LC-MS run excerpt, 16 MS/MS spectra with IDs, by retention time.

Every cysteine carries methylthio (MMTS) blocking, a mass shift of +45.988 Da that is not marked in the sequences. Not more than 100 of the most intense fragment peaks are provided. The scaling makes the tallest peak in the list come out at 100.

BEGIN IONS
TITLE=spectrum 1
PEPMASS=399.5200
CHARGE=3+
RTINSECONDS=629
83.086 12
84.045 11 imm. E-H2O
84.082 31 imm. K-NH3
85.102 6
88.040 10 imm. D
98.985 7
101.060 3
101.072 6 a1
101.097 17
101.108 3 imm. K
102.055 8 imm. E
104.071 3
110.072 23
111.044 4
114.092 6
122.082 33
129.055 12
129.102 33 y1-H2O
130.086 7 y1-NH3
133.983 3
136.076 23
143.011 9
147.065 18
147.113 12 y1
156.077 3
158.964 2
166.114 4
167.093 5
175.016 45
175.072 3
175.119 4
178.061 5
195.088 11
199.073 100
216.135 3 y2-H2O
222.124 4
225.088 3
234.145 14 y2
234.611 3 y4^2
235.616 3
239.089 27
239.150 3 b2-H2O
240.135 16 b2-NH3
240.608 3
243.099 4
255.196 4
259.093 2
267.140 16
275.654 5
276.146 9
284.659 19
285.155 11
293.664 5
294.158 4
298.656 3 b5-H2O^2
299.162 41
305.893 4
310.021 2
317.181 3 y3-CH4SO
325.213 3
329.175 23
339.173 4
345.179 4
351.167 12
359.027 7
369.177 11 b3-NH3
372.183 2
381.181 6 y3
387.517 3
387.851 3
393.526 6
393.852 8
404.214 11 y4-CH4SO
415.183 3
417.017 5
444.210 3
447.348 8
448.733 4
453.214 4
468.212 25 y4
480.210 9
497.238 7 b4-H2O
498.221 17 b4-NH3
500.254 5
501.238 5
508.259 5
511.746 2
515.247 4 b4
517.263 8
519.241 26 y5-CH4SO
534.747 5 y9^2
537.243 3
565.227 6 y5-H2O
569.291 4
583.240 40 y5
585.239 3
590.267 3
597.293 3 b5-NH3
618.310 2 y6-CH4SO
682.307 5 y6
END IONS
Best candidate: QKEEVDSM(ox)SK
Estimated probability: 0.99
Precursor error: -0.7 ppm
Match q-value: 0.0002
Protein match: PHD finger protein 3 (PHF3, Q92576)
Residues: 1094-1103
Species: Homo sapiens
Neutral mass: 1195.538 Da

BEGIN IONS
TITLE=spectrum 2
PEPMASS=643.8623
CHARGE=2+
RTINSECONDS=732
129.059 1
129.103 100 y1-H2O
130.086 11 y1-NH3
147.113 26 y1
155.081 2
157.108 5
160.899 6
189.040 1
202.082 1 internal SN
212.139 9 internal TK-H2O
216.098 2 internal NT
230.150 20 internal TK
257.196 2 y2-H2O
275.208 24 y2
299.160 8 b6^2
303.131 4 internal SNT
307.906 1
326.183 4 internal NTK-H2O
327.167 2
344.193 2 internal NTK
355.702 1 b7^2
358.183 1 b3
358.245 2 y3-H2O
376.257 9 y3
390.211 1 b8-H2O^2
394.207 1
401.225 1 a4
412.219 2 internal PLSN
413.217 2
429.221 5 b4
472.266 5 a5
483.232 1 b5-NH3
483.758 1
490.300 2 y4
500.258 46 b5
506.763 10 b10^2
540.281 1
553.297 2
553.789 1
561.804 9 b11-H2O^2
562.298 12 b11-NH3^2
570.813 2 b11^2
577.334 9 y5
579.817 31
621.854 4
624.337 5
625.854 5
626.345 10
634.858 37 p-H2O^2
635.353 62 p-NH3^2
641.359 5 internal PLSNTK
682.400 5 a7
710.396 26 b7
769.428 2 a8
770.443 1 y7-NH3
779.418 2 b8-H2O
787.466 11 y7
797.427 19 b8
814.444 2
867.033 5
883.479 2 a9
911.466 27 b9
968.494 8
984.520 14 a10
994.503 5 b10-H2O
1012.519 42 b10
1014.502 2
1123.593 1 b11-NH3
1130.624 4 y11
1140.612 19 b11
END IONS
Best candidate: RSNAAPLSNTKK
Estimated probability: 0.99
Precursor error: -0.2 ppm
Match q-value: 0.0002
Protein match: PHD finger protein 3 (PHF3, Q92576)
Residues: 149-160
Species: Homo sapiens
Neutral mass: 1285.710 Da

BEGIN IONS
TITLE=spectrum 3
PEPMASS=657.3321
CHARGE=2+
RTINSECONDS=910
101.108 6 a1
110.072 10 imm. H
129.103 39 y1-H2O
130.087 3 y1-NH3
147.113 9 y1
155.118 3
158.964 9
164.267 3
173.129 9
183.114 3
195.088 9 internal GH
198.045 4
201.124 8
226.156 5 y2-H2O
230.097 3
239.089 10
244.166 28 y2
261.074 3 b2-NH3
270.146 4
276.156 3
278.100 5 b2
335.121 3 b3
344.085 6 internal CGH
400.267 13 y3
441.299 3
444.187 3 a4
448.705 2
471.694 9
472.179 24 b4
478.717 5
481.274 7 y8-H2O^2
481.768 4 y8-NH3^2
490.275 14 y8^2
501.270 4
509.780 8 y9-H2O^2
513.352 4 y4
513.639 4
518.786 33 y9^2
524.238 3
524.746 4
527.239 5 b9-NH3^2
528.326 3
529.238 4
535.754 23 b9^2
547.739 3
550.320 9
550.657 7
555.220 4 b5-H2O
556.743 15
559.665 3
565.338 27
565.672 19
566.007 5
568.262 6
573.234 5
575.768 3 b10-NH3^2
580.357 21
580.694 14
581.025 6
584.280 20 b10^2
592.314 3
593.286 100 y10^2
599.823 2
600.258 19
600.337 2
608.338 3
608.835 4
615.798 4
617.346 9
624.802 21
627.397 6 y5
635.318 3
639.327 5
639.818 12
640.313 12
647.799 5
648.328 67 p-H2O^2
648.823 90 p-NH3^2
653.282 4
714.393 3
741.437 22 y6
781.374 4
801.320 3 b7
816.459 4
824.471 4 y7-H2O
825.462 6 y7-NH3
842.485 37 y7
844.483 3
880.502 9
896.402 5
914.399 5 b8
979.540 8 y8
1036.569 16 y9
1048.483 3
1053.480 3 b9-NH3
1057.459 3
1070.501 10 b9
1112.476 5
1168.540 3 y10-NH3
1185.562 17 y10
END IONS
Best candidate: KCGHTNNLRPK
Estimated probability: 0.99
Precursor error: +0.3 ppm
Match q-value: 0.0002
Protein match: Ubiquitin-ribosomal protein eL40 fusion protein (UBA52, P62987)
Residues: 114-124
Species: Homo sapiens
Neutral mass: 1312.650 Da
Another precursor seems to contribute: LSSEDKETM(ox)EK (2+), giving b2 201.124, y2 276.156, y4 524.238, y5 653.282, y6 781.374, y7 896.402, y9 1112.476

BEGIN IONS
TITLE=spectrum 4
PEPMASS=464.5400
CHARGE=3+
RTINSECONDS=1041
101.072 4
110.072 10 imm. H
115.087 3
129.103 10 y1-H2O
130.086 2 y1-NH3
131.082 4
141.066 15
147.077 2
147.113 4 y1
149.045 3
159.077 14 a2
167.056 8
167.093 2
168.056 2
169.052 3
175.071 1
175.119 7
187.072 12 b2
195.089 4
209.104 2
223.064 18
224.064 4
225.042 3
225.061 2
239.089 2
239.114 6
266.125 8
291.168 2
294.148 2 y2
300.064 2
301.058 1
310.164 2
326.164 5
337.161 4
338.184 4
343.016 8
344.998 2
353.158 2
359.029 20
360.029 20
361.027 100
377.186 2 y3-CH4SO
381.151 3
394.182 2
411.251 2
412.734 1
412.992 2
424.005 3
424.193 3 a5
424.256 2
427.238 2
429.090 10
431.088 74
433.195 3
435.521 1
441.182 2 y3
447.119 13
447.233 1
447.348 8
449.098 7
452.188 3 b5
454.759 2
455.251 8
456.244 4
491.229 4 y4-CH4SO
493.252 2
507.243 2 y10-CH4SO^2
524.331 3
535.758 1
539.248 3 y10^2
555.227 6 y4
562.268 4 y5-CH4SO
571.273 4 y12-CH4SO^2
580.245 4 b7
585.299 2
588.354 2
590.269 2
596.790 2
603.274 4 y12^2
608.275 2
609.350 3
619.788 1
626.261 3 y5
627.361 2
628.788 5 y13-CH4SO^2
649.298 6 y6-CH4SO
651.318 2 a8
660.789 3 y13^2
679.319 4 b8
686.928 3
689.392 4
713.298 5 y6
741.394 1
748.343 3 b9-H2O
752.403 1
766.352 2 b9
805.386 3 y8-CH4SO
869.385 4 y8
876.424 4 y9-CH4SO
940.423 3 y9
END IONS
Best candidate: ADAGHAGVSANM(ox)M(ox)K
Estimated probability: 0.99
Precursor error: +0.9 ppm
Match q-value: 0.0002
Protein match: Spindlin-1 (SPIN1, Q9Y657)
Residues: 15-28
Species: Homo sapiens
Neutral mass: 1390.598 Da

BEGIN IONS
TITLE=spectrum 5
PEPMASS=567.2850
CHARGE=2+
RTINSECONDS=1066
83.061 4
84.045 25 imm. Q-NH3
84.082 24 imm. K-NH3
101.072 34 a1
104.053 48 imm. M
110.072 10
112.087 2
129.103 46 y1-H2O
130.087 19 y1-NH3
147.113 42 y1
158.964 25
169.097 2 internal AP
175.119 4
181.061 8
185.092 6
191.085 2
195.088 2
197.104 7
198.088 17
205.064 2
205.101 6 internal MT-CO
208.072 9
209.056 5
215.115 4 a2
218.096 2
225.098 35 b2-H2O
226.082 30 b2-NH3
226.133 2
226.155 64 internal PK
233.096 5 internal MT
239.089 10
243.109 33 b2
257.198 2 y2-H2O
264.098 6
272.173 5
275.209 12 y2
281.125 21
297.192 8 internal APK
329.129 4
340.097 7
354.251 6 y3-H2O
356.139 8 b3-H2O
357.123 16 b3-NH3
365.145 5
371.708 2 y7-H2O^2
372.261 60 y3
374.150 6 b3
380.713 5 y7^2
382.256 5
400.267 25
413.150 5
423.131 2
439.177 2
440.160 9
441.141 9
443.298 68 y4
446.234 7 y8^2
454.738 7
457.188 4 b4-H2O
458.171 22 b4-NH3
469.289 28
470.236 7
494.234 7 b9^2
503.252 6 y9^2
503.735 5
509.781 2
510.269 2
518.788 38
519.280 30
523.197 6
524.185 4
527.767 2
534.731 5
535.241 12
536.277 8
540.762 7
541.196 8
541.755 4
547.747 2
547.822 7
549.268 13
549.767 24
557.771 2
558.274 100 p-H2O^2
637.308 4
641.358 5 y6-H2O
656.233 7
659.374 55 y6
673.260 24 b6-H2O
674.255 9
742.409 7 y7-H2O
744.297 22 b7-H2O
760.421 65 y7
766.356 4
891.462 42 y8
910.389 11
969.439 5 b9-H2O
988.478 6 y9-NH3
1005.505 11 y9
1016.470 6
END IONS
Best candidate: QNMTTDAPKK
Estimated probability: 0.99
Precursor error: +0.7 ppm
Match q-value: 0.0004
Protein match: PHD finger protein 3 (PHF3, Q92576)
Residues: 499-508
Species: Homo sapiens
Neutral mass: 1132.555 Da

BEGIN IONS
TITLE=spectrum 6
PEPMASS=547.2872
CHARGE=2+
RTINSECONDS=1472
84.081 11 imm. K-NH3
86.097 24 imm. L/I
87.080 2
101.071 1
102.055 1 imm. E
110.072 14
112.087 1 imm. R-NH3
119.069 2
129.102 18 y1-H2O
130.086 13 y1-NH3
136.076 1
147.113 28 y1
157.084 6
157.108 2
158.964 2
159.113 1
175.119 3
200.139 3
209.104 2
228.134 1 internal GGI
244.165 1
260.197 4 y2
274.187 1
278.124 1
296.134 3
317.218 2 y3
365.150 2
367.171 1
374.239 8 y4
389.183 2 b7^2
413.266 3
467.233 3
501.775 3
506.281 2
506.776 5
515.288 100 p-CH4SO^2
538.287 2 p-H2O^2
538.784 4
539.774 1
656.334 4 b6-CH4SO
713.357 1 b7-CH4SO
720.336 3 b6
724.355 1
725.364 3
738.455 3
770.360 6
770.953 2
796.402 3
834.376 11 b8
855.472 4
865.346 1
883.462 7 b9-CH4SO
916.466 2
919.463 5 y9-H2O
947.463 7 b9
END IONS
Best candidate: RM(ox)SVTEGGIK
Estimated probability: 0.90
Precursor error: +0.1 ppm
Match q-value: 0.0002
Protein match: DNA-directed RNA polymerase II subunit RPB1 (POLR2A, P24928)
Residues: 33-42
Species: Homo sapiens
Neutral mass: 1092.560 Da

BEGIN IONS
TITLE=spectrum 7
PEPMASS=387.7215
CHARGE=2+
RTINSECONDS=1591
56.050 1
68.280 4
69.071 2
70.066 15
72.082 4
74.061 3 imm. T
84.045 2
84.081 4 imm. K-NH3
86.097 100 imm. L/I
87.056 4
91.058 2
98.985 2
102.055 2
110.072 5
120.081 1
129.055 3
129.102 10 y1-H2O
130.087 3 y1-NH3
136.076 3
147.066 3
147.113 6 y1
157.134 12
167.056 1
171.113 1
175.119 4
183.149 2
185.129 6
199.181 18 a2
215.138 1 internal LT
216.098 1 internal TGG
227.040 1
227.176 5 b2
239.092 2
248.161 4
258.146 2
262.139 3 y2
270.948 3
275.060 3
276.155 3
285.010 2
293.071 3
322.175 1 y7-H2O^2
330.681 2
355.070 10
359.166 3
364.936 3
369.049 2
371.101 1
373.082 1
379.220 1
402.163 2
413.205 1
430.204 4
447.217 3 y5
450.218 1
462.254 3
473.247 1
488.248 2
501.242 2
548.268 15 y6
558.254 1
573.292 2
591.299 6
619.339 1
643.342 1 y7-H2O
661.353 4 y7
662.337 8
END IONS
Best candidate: ILTGGADK
Estimated probability: 0.98
Precursor error: +0.2 ppm
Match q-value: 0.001
Protein match: Pre-mRNA-processing factor 19 (PRPF19, Q9UMS4)
Residues: 237-244
Species: Homo sapiens
Neutral mass: 773.428 Da

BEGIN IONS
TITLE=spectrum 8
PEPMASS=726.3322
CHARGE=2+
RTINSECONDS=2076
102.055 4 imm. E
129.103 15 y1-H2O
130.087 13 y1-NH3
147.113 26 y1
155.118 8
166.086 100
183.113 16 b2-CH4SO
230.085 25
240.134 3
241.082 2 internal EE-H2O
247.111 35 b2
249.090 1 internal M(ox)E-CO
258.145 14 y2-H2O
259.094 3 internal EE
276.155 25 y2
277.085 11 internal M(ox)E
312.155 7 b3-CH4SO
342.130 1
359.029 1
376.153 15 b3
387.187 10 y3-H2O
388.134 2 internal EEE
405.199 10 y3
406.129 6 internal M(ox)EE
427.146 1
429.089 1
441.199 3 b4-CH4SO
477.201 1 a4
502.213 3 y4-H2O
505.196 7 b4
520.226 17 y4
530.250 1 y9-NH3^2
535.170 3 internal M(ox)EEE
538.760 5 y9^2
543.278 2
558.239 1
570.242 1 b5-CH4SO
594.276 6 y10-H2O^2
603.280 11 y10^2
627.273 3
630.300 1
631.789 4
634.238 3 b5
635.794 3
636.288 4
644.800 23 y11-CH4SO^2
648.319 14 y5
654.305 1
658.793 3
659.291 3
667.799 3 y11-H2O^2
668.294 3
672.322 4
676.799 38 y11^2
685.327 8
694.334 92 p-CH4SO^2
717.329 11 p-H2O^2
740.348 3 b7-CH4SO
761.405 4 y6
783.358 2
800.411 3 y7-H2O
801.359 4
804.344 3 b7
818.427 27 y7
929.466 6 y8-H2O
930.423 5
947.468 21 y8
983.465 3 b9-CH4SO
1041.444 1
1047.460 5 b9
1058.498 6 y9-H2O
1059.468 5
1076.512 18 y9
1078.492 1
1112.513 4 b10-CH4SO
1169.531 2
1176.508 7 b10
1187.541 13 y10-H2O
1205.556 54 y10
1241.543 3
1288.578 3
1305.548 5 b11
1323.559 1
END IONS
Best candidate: VM(ox)EEEGLKDEEK
Estimated probability: 0.99
Precursor error: +0.1 ppm
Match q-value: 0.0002
Protein match: Serine/threonine-protein kinase 38 (STK38, Q15208)
Residues: 51-62
Species: Homo sapiens
Neutral mass: 1450.650 Da

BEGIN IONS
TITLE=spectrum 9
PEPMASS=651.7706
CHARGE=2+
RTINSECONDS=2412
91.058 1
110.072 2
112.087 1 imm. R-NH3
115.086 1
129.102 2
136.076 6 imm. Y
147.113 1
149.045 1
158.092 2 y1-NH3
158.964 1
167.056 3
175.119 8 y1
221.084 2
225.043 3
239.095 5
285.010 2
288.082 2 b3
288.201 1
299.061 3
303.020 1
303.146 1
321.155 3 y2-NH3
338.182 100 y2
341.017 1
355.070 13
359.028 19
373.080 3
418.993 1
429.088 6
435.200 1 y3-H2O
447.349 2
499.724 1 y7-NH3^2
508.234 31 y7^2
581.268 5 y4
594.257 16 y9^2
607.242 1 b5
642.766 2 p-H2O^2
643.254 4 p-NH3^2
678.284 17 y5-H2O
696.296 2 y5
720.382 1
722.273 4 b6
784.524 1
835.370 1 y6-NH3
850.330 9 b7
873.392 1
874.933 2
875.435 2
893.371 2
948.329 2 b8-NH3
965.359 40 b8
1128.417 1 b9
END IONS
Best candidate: DGDYRDQDYR
Estimated probability: 0.99
Precursor error: -0.5 ppm
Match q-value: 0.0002
Protein match: RNA-binding protein 10 (RBM10, P98175)
Residues: 99-108
Species: Homo sapiens
Neutral mass: 1301.527 Da

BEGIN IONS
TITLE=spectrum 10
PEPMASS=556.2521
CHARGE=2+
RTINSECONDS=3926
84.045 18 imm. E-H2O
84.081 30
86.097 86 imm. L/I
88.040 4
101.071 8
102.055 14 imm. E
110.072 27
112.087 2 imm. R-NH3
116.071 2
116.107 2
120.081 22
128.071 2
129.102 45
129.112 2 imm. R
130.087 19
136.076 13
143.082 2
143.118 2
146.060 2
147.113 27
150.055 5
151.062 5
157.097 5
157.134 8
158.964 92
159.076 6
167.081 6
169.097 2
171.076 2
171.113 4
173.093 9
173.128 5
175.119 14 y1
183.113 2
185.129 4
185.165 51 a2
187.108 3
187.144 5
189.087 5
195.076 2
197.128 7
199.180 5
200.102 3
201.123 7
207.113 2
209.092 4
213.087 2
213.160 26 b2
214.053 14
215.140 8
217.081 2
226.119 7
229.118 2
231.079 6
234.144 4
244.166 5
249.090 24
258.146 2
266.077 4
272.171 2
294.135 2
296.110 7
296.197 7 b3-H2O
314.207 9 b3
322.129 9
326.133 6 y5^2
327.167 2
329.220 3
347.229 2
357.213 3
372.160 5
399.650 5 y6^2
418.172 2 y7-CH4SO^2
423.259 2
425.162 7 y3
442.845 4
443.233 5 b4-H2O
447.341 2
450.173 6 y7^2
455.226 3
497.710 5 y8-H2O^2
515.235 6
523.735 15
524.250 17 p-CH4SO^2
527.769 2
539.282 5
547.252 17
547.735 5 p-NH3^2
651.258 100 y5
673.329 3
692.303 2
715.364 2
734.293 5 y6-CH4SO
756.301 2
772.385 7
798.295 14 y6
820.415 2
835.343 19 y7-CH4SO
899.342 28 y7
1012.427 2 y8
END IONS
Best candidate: VLTM(ox)PETCR
Estimated probability: 0.99
Precursor error: +2.2 ppm
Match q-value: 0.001
Protein match: 26S proteasome non-ATPase regulatory subunit 1 (PSMD1, Q99460)
Residues: 891-899
Species: Homo sapiens
Neutral mass: 1110.490 Da

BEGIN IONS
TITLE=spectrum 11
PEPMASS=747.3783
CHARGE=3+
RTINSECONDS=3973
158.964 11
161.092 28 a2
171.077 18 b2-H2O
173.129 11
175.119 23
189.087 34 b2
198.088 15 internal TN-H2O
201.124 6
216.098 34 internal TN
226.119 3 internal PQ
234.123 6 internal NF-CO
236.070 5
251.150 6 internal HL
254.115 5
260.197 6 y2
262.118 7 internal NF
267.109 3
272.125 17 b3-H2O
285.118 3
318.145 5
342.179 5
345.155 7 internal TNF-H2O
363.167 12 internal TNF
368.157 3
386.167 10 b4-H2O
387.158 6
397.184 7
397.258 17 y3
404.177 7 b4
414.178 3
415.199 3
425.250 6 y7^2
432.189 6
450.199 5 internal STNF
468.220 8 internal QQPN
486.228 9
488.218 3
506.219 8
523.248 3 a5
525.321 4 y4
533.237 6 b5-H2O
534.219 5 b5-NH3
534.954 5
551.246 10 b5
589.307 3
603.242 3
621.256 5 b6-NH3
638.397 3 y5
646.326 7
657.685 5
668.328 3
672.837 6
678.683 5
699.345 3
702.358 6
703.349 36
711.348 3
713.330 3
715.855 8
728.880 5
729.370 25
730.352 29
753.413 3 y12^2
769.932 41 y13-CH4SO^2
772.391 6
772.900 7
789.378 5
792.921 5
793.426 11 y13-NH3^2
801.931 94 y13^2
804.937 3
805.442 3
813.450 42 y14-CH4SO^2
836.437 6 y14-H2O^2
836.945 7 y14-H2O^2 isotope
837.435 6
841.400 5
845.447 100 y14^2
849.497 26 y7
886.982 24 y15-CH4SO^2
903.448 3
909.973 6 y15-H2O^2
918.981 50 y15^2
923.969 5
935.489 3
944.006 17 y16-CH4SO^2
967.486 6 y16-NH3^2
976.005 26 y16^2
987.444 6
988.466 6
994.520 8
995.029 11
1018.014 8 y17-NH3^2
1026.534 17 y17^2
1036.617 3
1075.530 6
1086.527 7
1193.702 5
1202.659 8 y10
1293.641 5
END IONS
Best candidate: TSTNFSPM(ox)RPQQPNLQHLK
Estimated probability: 0.99
Precursor error: -1.7 ppm
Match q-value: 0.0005
Protein match: PHD finger protein 3 (PHF3, Q92576)
Residues: 1791-1809
Species: Homo sapiens
Neutral mass: 2239.113 Da

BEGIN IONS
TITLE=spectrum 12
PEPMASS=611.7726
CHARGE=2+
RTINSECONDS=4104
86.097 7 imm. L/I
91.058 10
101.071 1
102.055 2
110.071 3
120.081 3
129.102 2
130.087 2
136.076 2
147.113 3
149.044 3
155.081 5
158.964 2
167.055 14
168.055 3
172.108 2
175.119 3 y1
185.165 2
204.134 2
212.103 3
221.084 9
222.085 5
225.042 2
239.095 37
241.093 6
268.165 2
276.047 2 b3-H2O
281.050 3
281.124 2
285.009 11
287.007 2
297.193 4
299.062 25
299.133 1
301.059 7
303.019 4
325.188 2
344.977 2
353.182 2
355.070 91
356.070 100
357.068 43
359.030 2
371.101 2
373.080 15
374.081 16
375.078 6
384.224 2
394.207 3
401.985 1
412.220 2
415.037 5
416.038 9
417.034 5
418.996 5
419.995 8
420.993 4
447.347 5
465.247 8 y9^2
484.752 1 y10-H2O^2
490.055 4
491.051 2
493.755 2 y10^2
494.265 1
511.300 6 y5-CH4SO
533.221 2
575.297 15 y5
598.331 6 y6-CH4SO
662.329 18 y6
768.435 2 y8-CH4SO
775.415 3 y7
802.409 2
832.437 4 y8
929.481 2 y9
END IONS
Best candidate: CSGPGLSPGM(ox)VR
Estimated probability: 0.90
Precursor error: +0.2 ppm
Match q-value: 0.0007
Protein match: Filamin-A (FLNA, P21333)
Residues: 1453-1464
Species: Homo sapiens
Neutral mass: 1221.531 Da

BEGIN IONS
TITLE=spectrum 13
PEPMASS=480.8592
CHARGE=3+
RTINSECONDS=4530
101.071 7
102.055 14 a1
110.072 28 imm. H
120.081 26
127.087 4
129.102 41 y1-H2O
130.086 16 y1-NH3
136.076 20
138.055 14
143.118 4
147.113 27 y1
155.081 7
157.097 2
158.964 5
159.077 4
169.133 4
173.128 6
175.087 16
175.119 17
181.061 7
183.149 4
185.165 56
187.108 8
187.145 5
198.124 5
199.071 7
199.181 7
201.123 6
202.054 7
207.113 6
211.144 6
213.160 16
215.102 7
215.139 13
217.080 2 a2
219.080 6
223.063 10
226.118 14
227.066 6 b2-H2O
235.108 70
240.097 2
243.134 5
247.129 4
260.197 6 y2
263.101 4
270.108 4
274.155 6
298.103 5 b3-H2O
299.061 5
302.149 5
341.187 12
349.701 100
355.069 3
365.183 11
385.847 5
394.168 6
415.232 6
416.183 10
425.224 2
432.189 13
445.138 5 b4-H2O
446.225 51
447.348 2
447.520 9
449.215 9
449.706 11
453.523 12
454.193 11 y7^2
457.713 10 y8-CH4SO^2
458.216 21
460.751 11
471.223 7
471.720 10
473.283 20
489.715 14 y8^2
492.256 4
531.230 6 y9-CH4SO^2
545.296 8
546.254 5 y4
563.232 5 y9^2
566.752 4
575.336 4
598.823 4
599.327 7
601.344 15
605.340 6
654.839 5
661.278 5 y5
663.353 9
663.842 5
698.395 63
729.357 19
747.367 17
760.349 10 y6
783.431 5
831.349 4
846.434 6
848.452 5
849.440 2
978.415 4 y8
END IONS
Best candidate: EDAM(ox)AM(ox)VDHCLK
Estimated probability: 0.90
Precursor error: +0.3 ppm
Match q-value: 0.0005
Protein match: Matrin-3 (MATR3, P43243)
Residues: 543-554
Species: Homo sapiens
Neutral mass: 1439.556 Da

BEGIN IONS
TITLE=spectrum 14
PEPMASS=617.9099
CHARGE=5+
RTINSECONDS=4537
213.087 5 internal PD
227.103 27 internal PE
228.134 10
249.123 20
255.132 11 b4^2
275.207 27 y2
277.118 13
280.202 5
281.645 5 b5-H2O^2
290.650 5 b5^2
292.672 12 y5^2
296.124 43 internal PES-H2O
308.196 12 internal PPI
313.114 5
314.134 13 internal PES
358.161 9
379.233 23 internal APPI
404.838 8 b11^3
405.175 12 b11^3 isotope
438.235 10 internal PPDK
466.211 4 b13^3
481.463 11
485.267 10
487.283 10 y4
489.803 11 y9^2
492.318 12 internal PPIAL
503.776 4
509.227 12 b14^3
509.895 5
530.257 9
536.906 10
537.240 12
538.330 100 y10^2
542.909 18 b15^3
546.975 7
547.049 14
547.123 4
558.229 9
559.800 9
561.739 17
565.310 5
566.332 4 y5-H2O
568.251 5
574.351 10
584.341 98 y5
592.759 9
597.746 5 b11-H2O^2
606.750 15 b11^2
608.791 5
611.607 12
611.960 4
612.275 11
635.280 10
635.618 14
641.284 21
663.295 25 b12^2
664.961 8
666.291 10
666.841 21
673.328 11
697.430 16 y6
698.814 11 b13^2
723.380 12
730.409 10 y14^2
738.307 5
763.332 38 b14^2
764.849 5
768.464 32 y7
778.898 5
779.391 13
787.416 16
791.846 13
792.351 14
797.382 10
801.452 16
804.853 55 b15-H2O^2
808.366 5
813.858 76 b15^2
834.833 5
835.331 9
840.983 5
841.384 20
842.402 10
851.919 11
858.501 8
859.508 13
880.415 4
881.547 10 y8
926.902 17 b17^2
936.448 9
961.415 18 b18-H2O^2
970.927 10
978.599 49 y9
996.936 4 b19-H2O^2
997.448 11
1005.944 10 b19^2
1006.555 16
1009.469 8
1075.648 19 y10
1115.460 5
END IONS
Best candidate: RQHSACASTSHIAETPESAPPIALPPDKK
Estimated probability: 0.99
Precursor error: +0.3 ppm
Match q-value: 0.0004
Protein match: PHD finger protein 3 (PHF3, Q92576)
Residues: 1353-1381
Species: Homo sapiens
Neutral mass: 3084.513 Da

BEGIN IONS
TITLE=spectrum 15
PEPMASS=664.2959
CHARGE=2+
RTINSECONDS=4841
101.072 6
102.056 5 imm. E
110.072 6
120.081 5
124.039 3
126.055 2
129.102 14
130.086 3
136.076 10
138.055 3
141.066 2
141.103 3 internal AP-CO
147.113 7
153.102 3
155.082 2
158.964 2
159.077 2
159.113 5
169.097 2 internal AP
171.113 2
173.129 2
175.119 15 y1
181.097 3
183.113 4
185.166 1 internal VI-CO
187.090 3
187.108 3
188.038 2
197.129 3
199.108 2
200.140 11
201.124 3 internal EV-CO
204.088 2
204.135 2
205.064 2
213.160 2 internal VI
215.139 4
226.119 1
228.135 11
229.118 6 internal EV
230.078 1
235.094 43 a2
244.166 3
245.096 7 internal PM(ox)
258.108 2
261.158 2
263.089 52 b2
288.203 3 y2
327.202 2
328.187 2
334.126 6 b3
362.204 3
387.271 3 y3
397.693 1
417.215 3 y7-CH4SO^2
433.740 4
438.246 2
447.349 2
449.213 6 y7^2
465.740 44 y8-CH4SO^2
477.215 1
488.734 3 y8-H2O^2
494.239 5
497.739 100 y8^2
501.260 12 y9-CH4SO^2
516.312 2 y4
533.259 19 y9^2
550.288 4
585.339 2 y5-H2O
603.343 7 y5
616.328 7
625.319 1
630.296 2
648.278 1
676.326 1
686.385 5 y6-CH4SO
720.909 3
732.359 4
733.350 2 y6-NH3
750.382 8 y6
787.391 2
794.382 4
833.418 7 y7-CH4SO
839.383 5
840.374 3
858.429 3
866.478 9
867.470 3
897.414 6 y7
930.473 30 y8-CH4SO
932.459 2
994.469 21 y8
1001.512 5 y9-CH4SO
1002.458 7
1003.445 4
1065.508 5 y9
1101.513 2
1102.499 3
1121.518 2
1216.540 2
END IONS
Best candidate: CLAPM(ox)M(ox)SEVIR
Estimated probability: 0.99
Precursor error: -2.4 ppm
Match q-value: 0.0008
Protein match: Trifunctional enzyme subunit alpha, mitochondrial (HADHA, P40939)
Residues: 550-560
Species: Homo sapiens
Neutral mass: 1326.577 Da

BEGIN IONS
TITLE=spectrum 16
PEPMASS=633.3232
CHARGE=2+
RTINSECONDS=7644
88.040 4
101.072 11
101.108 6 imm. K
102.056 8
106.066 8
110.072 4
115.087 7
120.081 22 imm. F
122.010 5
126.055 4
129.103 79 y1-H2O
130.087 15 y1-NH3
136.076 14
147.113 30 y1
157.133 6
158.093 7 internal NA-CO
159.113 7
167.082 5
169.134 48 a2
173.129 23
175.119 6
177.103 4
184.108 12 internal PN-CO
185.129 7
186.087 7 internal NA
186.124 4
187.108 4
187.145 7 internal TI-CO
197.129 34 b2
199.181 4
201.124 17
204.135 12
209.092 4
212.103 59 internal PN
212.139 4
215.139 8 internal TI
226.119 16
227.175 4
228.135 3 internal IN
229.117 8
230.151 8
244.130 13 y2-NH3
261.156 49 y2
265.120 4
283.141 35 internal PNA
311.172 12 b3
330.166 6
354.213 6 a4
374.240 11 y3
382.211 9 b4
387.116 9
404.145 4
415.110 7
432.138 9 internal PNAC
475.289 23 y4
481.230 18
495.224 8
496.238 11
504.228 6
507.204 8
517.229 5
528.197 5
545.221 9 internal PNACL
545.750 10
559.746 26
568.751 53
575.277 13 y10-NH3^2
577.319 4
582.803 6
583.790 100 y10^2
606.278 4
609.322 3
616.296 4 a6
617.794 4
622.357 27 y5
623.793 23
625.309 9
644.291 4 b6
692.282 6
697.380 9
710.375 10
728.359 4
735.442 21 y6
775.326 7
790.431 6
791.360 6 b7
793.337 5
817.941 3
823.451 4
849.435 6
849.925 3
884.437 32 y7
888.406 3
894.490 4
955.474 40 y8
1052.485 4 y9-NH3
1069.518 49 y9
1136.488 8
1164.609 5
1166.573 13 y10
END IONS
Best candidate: VPNACLFTINK
Estimated probability: 0.99
Precursor error: +0.8 ppm
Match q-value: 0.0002
Neutral mass: 1264.632 Da

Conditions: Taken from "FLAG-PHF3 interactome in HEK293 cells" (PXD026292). organism=Homo sapiens. The study identifies PHF3 as a reader of the phosphorylated RNA polymerase II C-terminal domain and a regulator of transcription and mRNA stability. This dataset maps the PHF3 interactome: FLAG-tagged PHF3 was transiently expressed in HEK293T cells and immunoprecipitated with anti-FLAG beads, with empty-vector immunoprecipitations as controls, across several independent experiments. Sample conditions: strain: HEK293T; material: cells (anti-FLAG immunoprecipitate); time: 48 h after transfection. Digestion enzyme: trypsin. Fragment spectra were generated by HCD and measured on Q Exactive.